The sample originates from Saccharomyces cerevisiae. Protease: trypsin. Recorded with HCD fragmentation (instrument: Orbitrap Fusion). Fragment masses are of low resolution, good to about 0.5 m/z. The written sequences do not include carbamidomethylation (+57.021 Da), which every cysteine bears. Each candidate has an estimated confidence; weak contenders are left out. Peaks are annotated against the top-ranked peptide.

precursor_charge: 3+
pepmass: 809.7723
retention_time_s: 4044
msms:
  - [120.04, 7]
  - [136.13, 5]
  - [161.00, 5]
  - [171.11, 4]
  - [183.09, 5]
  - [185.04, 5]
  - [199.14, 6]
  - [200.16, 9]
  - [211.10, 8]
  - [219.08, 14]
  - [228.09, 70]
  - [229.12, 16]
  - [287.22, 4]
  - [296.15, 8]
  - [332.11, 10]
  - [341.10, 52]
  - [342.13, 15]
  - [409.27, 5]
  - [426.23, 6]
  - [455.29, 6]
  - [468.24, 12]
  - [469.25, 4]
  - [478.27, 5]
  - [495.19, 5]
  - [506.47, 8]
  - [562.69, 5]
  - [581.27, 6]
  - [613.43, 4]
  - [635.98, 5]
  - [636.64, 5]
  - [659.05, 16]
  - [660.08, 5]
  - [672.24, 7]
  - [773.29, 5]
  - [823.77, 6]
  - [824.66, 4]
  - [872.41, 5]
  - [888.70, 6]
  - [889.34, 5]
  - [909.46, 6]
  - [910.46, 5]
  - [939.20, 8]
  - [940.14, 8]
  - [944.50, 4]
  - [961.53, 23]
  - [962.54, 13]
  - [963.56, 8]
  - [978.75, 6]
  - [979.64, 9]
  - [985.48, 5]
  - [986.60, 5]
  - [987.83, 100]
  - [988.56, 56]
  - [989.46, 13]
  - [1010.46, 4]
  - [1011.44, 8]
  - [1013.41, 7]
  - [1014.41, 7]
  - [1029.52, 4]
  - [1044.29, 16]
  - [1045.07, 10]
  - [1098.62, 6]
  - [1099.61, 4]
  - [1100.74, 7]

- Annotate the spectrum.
  y1 +R(+10.01) 185.04, y3 +PW 468.24, y4 +L 581.27, y8 961.53, y9 +H 1098.62, y15++ 888.70, y16++ +T 939.20, y17++ +P 987.83, y17+++ 659.05, y18++ +L 1044.29, y19++ +I 1100.74, b2 +LN 228.09, b3 +I 341.10, y8-NH3 944.50, b2-NH3 211.10, a2 200.16, imm F 120.04, y3 iso1 469.25, y8 iso1 962.54, y9 iso1 1099.61

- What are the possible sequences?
  #1 LNILPTESEFNAHPLAVLPWR(+10.01) (prob. 99%)

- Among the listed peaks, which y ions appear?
  y1, y3, y4, y8, y9, y15, y16, y17, y18 and y19.